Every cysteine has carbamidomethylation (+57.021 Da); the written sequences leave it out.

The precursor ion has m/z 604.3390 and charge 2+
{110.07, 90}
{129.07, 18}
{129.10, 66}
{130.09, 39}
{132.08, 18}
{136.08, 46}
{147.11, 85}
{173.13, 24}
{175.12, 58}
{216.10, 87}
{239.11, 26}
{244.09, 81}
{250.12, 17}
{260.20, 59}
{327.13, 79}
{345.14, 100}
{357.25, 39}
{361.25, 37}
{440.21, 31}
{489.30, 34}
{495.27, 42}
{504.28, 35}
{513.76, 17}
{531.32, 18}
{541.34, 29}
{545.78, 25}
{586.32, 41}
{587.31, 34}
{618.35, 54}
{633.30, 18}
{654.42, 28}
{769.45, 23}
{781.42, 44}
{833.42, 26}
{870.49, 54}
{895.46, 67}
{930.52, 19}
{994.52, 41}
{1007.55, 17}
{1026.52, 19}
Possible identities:
  VTHTDLPSPLK (very high, 99%)
PTMs: none; Elemental formula: C54H90N14O17; Precursor mass error: +2.2 ppm; Backbone bonds with an ion: 8 of 10; Precursor neutral mass: 1206.663 Da; Order taken from the database: V1-T2, P7-S8
Explained peaks: 147.11 -> y1; 260.20 -> y2; 357.25 -> y3; 541.34 -> y5; 654.42 -> y6; 769.45 -> y7; 870.49 -> y8; 1007.55 -> y9; 504.28 -> y9++; 129.10 -> y1-H2O; 130.09 -> y1-NH3; 495.27 -> y9-H2O++; 833.42 -> b8-H2O; 173.13 -> a2; 110.07 -> immonium H

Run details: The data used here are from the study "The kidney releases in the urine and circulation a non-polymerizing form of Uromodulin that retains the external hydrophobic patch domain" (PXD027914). The sample is from Homo sapiens. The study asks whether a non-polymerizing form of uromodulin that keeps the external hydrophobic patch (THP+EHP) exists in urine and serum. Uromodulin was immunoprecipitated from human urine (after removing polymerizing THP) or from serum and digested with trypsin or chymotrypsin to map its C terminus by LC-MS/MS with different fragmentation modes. Conditions of this sample: material: urine; method: Orbitrap Exploris 480, FAIMS 3 compensation voltages, 180 min gradient. Proteins were proteolysed with trypsin. Fragmentation mode: HCD.